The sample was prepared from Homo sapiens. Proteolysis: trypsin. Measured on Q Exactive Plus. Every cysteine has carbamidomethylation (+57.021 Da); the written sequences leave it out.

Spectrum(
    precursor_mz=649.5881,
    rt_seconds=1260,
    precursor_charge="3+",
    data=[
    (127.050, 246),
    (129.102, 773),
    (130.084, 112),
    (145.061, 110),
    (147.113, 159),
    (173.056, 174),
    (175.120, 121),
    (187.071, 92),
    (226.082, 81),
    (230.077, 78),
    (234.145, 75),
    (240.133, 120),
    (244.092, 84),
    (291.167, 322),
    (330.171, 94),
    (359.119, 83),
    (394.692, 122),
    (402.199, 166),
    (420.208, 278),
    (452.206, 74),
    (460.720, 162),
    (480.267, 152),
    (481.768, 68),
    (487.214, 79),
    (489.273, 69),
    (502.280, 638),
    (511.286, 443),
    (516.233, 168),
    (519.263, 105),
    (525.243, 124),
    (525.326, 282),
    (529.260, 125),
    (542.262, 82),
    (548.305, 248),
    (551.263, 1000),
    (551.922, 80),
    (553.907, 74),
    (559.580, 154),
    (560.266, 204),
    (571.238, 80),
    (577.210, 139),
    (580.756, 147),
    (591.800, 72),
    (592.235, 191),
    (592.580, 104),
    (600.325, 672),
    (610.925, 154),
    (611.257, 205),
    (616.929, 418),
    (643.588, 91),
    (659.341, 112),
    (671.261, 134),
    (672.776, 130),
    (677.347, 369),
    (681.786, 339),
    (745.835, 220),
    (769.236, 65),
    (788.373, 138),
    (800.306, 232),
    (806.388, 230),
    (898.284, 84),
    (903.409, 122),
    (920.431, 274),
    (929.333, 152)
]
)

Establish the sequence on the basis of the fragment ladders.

The 3+ precursor ion, m/z 649.5881, has neutral mass 1945.742 Da.

y series read C-terminus first; origin at water plus a proton (19.018):
y1 147.113: +128.095 = K
y2 234.145: +87.032 = S
y3 291.167: +57.022 = G
y4 420.208: +129.041 = E
y5 548.305: +128.097 = K
y6 677.347: +129.042 = E
y7 806.388: +129.041 = E
y8 920.431: +114.043 = N
Delta mass, final y ion to intact peptide (MH+): 1026.32 = unidentified residues

b ladder as read from the N-terminus, with a proton (1.007) as the base:
b2 173.056: +172.049 = maybe D + G; order not shown
b3 230.077: +57.021 = G
b4 359.119: +129.042 = E
b5 487.214: +128.095 = K
b(n) 769.236: +282.022 = unidentified residues
b(n) 898.284: +129.048 = E

From b 898.284, y 920.431 and the neutral mass: 129.04 = E

That gives {172.049}GEK{282.022}EENEEKEGSK; these steps do not settle the rest.

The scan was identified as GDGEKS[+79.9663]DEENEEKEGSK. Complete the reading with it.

172.049 = GD (calculated 172.048)
282.022 = S[+79.9663]D (calculated 282.025)
Peptide mass: 1945.743 Da (calculated).

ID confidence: confident, 99%
Fragment assignments: 129.102 (y(1)-H2O); 145.061 (a(2)); 147.113 (y(1)); 173.056 (b(2)); 187.071 (internal GE); 226.082 (internal EN-H2O); 230.077 (b(3)); 234.145 (y(2)); 244.092 (internal EN); 291.167 (y(3)); 330.171 (y(6)-H2O++); 359.119 (b(4)); 394.692 (y(7)-H2O++); 402.199 (y(4)-H2O); 420.208 (y(4)); 452.206 (y(8)-NH3++); 460.720 (y(8)++); 487.214 (b(5)); 516.233 (y(9)-H2O++); 525.243 (y(9)++); 548.305 (y(5)); 580.756 (y(10)-H2O++); 592.235 (y(15)+++); 616.929 (p-H3PO4+++); 643.588 (p-H2O+++); 659.341 (y(6)-H2O); 671.261 (b(7)-H3PO4); 677.347 (y(6)); 681.786 (y(12)-H3PO4++); 745.835 (y(13)-H3PO4++); 769.236 (b(7)); 788.373 (y(7)-H2O); 800.306 (b(8)-H3PO4); 806.388 (y(7)); 898.284 (b(8)); 903.409 (y(8)-NH3); 920.431 (y(8))